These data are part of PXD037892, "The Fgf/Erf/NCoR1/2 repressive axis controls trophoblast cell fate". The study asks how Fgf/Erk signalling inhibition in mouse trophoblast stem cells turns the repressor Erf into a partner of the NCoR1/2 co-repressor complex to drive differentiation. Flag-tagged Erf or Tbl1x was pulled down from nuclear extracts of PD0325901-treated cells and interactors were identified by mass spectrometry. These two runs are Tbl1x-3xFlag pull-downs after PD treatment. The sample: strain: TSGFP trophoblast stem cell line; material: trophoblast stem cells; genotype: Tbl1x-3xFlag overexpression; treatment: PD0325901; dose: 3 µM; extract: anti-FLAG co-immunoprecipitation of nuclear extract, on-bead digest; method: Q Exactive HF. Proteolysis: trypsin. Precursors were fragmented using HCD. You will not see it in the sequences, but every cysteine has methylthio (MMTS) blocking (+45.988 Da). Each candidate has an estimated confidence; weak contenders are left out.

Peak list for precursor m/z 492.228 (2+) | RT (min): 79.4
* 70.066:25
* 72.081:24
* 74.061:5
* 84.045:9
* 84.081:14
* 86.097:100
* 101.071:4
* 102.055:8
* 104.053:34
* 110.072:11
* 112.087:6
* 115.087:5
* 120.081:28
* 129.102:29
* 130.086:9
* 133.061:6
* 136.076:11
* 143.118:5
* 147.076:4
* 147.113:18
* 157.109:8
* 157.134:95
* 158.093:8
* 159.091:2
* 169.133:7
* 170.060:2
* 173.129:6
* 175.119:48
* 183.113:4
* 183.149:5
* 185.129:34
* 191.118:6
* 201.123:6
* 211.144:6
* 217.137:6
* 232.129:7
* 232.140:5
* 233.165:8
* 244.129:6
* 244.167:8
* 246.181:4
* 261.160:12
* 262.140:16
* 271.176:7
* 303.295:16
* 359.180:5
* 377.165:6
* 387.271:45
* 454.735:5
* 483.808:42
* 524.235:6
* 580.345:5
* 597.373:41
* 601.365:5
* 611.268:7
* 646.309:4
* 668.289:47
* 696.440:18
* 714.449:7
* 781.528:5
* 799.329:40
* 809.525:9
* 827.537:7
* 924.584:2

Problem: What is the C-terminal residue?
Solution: K, lysine.

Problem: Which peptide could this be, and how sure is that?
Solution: ALMGSFDDK, very strong, 99%

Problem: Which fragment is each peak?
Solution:
m/z 147.113: y1
m/z 262.140: y2
m/z 377.165: y3
m/z 524.235: y4
m/z 611.268: y5
m/z 668.289: y6
m/z 799.329: y7
m/z 185.129: b2
m/z 129.102: y1-H2O
m/z 130.086: y1-NH3
m/z 244.129: y2-H2O
m/z 157.134: a2
m/z 84.081: Imm-K-NH3
m/z 86.097: Imm-L/I
m/z 104.053: Imm-M
m/z 120.081: Imm-F